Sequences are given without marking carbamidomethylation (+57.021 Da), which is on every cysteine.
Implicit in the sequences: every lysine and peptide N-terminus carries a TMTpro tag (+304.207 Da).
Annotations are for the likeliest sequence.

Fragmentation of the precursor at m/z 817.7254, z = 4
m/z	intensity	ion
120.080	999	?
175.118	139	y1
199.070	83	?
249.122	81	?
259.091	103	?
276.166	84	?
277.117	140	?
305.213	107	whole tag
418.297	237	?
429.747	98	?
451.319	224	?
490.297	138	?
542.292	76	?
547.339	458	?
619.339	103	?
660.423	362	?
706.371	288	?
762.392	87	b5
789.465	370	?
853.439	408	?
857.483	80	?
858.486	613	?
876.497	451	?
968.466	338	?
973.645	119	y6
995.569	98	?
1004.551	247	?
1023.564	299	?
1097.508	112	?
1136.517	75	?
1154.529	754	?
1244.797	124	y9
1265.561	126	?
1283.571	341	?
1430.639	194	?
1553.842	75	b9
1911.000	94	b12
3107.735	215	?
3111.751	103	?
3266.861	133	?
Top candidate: VDGDALMKDVEEIATVVVAKPR (fairly high)
Modified residues: only the fixed ones | Formula: C126[13C]21H250N30[15N]6O43S | Mass error: -0.2 ppm | Bond coverage: 6 of 21 | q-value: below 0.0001 | Measured neutral mass: 3266.872 Da | Order not shown by the fragments: V1-A5, L6-D9, V10-E12, A14-V16, V17-P21
Likely co-fragmented peptide: IEIESFFEGEDFSETLTR (3+), giving y2 276.17, y4 490.30, b2 547.34, y5 619.34, b3 660.42, y6 706.37, b4 789.47, y7 853.44, b5 876.50, y8 968.47, b6 1023.56, y9 1097.51, y10 1154.53, y11 1283.57, y12 1430.64

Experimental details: Sample from Mus musculus. Conditions of this sample: material: chondrocytes; extract: total protein (unenriched); fraction: 09. Enzymatic digestion was performed using trypsin. Mass spectrometer: Orbitrap Fusion Lumos.